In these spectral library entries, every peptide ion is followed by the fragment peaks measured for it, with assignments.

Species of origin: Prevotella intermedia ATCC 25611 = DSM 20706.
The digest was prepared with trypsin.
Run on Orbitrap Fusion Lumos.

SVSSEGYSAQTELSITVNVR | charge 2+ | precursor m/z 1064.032
113.315 / 0.13; 127.918 / 0.14; 129.102 / 0.20
136.076 / 0.22 "Imm-Y"; 144.986 / 0.14; 159.113 / 0.22 "a2"
167.599 / 0.18; 169.283 / 0.15; 175.119 / 0.27 "y1"
178.247 / 0.60; 187.107 / 0.24 "b2"; 231.043 / 0.24
246.156 / 0.25; 256.622 / 0.18; 257.929 / 0.22
258.047 / 0.18; 290.075 / 0.19; 332.289 / 0.20
388.231 / 0.23 "y3"; 410.397 / 0.23; 588.346 / 0.58 "y5"
786.469 / 0.21; 788.461 / 0.59 "y7"; 901.544 / 0.45 "y8"
948.513 / 0.24; 1029.022 / 0.32; 1030.597 / 0.27 "y9"
1041.415 / 0.20; 1131.634 / 0.78 "y10"; 1259.693 / 0.71 "y11"
1330.729 / 0.56 "y12"; 1361.680 / 0.27; 1417.762 / 1.00 "y13"
1637.842 / 0.44 "y15"; 1766.873 / 0.26 "y16"
Certainty: almost certain

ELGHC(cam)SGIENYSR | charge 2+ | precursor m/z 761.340
94.872 / 0.03; 104.829 / 0.03; 106.805 / 0.03
107.454 / 0.03; 110.071 / 0.16 "Imm-H"; 116.089 / 0.04
117.679 / 0.04; 118.108 / 0.03; 120.340 / 0.03
129.102 / 0.10; 136.075 / 0.10 "Imm-Y"; 140.890 / 0.04
147.112 / 0.08; 155.092 / 0.06; 158.092 / 0.07 "y1-NH3"
162.846 / 0.04; 163.187 / 0.04; 167.092 / 0.11 "internal GH-CO"
175.118 / 0.13 "y1"; 178.061 / 0.06; 180.241 / 0.05
195.087 / 0.18 "internal GH"; 202.898 / 0.05; 207.376 / 0.05
215.139 / 0.11 "a2"; 225.122 / 0.05 "b2-H2O"; 237.052 / 0.05
258.949 / 0.05; 262.151 / 0.09 "y2"; 264.218 / 0.05
355.121 / 0.06 "internal GHC(cam)"; 391.209 / 0.30; 409.219 / 0.10 "a4"
419.203 / 0.21 "b4-H2O"; 425.214 / 0.07 "y3"; 436.232 / 0.12
437.215 / 0.19 "b4"; 539.257 / 0.21 "y4"; 539.807 / 0.05
551.238 / 0.09; 569.251 / 0.07 "a5"; 579.235 / 0.10 "b5-H2O"
597.244 / 0.08 "b5"; 611.766 / 0.38 "y10++"; 622.756 / 0.16
640.276 / 0.25 "y11++"; 648.381 / 0.18; 668.299 / 0.22 "y5"
696.816 / 0.09 "y12++"; 706.829 / 0.07; 743.827 / 0.13
752.335 / 0.84 "prec-H2O++"; 781.382 / 0.07 "y6"; 838.404 / 0.32 "y7"
925.436 / 0.70 "y8"; 951.992 / 0.06; 1068.442 / 0.11 "y9-NH3"
1079.455 / 0.06 "b10-H2O"; 1085.466 / 1.00 "y9"; 1279.549 / 0.18 "y11"
Certainty: almost certain